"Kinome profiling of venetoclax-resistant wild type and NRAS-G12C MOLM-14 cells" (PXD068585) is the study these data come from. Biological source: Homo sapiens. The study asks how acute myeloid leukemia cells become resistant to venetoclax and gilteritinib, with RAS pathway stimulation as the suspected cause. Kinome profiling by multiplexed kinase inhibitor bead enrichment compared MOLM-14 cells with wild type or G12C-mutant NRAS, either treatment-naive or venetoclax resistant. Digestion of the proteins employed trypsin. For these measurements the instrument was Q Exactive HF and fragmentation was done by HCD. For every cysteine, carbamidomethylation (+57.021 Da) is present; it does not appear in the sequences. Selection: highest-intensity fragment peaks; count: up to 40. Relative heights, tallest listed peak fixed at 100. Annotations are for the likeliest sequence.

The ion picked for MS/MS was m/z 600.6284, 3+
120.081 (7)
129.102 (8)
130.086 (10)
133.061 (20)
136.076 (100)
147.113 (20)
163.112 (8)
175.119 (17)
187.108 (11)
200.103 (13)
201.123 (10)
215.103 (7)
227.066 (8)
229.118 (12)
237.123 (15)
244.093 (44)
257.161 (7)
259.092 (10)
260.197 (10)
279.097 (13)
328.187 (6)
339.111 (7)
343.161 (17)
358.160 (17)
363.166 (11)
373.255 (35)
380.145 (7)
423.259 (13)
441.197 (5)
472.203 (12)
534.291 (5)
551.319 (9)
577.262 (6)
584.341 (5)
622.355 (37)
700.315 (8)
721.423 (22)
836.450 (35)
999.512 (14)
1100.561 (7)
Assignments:
y1 +K: 147.113
y2 +I: 260.197
y3 +Y: 423.259
y4 +Q: 551.319
y5 +A: 622.355
y6 +V: 721.423
y7 +D: 836.450
y8 +Y: 999.512
y9 +T: 1100.561
b2 +DQ: 244.093
b3 +V: 343.161
b4 +E: 472.203
b6 +EV: 700.315
y1-H2O: 129.102
y1-NH3: 130.086
y4-NH3: 534.291
b2-NH3: 227.066
internal DV-CO: 187.108
internal AQ: 200.103
internal VT: 201.123
internal DV: 215.103
internal VE: 229.118
internal EE: 259.092
internal YD: 279.097
internal VEE: 358.160
internal AQY: 363.166
internal TYD: 380.145
Imm-Y: 136.076
Putative peptide: DQVEEVTYDVAQYIK
Probability correct: 99%
Theoretical neutral mass: 1798.8625 Da
Bonds covered: 12 of 14
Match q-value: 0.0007
Protein: Ras association domain-containing protein 2 (RASSF2, P50749)
Position in protein: 263-277
Measured neutral mass: 1798.863 Da